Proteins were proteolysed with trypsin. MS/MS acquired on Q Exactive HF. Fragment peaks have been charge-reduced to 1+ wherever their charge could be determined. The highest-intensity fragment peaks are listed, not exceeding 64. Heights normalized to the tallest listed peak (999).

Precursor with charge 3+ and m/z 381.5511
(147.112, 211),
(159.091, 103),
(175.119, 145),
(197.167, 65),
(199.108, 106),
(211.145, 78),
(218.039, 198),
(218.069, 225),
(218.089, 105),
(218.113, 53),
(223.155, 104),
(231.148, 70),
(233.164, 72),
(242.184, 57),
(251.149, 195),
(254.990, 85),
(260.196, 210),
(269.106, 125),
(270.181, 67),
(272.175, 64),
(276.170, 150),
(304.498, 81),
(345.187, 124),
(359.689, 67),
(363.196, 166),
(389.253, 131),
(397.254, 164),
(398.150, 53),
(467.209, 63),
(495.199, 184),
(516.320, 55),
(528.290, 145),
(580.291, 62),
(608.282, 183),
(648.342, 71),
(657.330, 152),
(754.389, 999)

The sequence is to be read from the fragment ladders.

The uncharged mass of the precursor at m/z 381.5511 (3+) is 1141.631 Da.

From a start of water plus a proton (19.018), the y ions read from the C-terminal end:
y1 147.112: +128.094 = K
y2 260.196: +113.084 = L/I
y3 397.254: +137.058 = H
y4 528.290: +131.036 = M
y5 657.330: +129.040 = E
y6 754.389: +97.059 = P
The gap from the last y ion to the whole peptide (MH+) is 388.25, which corresponds to residues not identified by this step

b ions, from the N-terminus, starting at a proton (1.007):
b2 276.170: +275.163 = possibly F + K
b3 389.253: +113.083 = L/I

Result: [275.163]LPEMHLK, incomplete where a mass is shown. Each L may be isoleucine.

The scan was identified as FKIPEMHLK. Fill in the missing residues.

- FK: calculated 275.163, observed 275.163
The peptide's calculated mass is 1141.632 Da.

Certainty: 0.99
Fragment annotation: 147.112 is y1 | 260.196 is y2 | 397.254 is y3 | 528.290 is y4 | 657.330 is y5 | 754.389 is y6 | 276.170 is b2 | 389.253 is b3 | 242.184 is y2-H2O | 211.145 is int(IP) | 223.155 is int(HL-CO) | 251.149 is int(HL) | 269.106 is int(MH) | 398.150 is int(EMH) | 495.199 is int(PEMH) | 608.282 is int(PEMHL)